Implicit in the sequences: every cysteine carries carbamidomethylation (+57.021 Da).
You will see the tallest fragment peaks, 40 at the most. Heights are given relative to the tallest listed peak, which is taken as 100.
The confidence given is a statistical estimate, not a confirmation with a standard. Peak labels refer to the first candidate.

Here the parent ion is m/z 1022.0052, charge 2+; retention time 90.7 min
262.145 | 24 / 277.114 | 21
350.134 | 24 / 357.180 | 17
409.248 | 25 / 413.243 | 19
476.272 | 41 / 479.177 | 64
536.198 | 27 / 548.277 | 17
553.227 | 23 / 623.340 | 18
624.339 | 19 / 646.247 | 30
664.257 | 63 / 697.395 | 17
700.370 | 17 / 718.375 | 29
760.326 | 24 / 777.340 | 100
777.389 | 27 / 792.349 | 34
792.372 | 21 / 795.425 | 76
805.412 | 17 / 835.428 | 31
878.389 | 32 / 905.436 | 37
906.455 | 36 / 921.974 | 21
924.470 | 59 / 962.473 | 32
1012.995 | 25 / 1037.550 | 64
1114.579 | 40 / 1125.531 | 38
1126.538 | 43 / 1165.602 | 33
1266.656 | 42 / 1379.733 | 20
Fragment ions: 350.134 [b3], 476.272 [y4], 479.177 [b4], 536.198 [b5], 623.340 [y5], 646.247 [b6-H2O], 664.257 [b6], 777.340 [b7], 795.425 [y7], 878.389 [b8], 906.455 [y8-H2O], 924.470 [y8], 1012.995 [precursor-H2O^2+], 1037.550 [y9], 1165.602 [y10], 1266.656 [y11], 1379.733 [y12]
Rank 1: SDFEGQLTQLEATFTLDK
Est. probability: 0.99
Mods: none
Elemental formula: C90H139N21O33
Calculated mass: 2041.9844 Da
Error: +5.6 ppm
Share of listed intensity explained: 56%
Neutral mass: 2041.996 Da

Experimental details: The sample was prepared from Adineta vaga. Conditions of this sample: material: whole animal soluble protein extract. The protease used was trypsin. Instrument for these spectra: timsTOF Pro.